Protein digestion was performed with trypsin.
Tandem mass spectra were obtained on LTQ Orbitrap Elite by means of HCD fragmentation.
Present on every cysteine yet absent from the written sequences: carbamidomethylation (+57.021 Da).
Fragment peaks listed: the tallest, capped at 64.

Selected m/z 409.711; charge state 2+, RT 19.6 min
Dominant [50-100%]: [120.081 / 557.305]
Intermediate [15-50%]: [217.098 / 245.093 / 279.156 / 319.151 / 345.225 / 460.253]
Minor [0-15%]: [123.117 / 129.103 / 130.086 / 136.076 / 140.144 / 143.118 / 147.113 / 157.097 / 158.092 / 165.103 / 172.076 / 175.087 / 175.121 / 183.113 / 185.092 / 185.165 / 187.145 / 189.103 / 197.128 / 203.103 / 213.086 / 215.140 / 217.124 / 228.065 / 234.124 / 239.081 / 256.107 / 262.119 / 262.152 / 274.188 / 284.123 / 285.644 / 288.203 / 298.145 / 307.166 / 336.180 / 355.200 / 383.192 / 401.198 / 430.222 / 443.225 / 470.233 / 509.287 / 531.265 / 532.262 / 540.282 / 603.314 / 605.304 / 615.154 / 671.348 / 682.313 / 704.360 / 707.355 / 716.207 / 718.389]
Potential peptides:
#1 FNPDAVR	near certain, 99%
Molecular formula: C36H55N11O11
Calculated monoisotopic mass: 817.4083 Da
Bonds covered: 6 of 6
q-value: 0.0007
Measured neutral mass: 817.407 Da
Order taken from the database: none
Fragment matches:
  557.305 y5
  120.081 immonium F
  279.156 y5^2
  345.225 y3
  460.253 y4
  245.093 b2-NH3
  175.121 y1
  262.119 b2
  234.124 a2
  671.348 y6
  540.282 y5-NH3
  284.123 internal-PDA
  274.188 y2
  213.086 internal-PD
  185.092 internal-PD-CO
  383.192 internal-PDAV
  401.198 prec-NH3^2
  158.092 y1-NH3
  443.225 y4-NH3
  336.180 y6^2